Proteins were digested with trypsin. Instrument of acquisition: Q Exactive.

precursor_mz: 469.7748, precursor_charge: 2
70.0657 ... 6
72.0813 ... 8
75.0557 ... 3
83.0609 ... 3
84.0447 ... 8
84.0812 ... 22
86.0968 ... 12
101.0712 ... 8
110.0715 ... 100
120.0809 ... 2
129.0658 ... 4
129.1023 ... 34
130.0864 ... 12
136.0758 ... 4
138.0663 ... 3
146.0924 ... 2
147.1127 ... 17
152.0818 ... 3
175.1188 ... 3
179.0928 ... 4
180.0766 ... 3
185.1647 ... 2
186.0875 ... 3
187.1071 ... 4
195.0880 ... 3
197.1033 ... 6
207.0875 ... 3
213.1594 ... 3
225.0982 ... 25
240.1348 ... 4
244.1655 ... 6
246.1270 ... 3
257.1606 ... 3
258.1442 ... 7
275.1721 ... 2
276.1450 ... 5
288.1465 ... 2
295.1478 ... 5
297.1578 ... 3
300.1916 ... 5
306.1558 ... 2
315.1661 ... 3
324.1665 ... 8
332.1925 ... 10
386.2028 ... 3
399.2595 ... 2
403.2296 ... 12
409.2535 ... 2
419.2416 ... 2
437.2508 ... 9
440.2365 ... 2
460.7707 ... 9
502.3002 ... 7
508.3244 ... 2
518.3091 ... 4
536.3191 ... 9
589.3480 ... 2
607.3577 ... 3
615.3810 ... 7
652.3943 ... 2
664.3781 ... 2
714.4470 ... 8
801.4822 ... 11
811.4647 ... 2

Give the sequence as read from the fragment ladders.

Precursor m/z 469.7748 at 2+ works out to 937.535 Da neutral mass.

In the y series, reading runs from the C-terminus and begins at water plus a proton (19.018):
y1 147.1127: +128.0949 = K
y2 275.1721: +128.0594 = Q
y3 332.1925: +57.0204 = G
y4 403.2296: +71.0371 = A
y5 502.3002: +99.0706 = V
y6 615.3810: +113.0808 = L/I
y7 714.4470: +99.0660 = V
y8 801.4822: +87.0352 = S
Delta (MH+ - last y): 137.06 = H

b series, N-terminal end first, starting from the mass of a proton (1.007):
b2 225.0982: +224.0909 = maybe H + S; order not shown
b3 324.1665: +99.0683 = V
b4 437.2508: +113.0843 = L/I
b5 536.3191: +99.0683 = V
b6 607.3577: +71.0386 = A
b7 664.3781: +57.0204 = G
Final b -> MH+ less water: 256.15 = maybe K + Q; order not shown

The peptide that matches is HSVLVAGQK, with a calculated mass of 937.535 Da. Caveat: nothing in these steps tells L from I.

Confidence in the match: 0.99
Assignments:
72.0813,Imm-V
84.0447,Imm-Q-NH3
84.0812,Imm-K-NH3
86.0968,Imm-L/I
101.0712,Imm-Q
110.0715,Imm-H
129.0658,int AG
129.1023,y1-H2O
130.0864,y1-NH3
147.1127,y1
185.1647,int VL-CO
186.0875,int GQ
187.1071,int SV
197.1033,a2
207.0875,b2-H2O
213.1594,int VL
225.0982,b2
257.1606,y2-H2O
258.1442,y2-NH3
275.1721,y2
300.1916,int SVL
306.1558,b3-H2O
315.1661,y3-NH3
324.1665,b3
332.1925,y3
386.2028,y4-NH3
399.2595,int SVLV
403.2296,y4
409.2535,a4
419.2416,b4-H2O
437.2508,b4
460.7707,parent-H2O++
502.3002,y5
508.3244,a5
518.3091,b5-H2O
536.3191,b5
589.3480,b6-H2O
607.3577,b6
615.3810,y6
664.3781,b7
714.4470,y7
801.4822,y8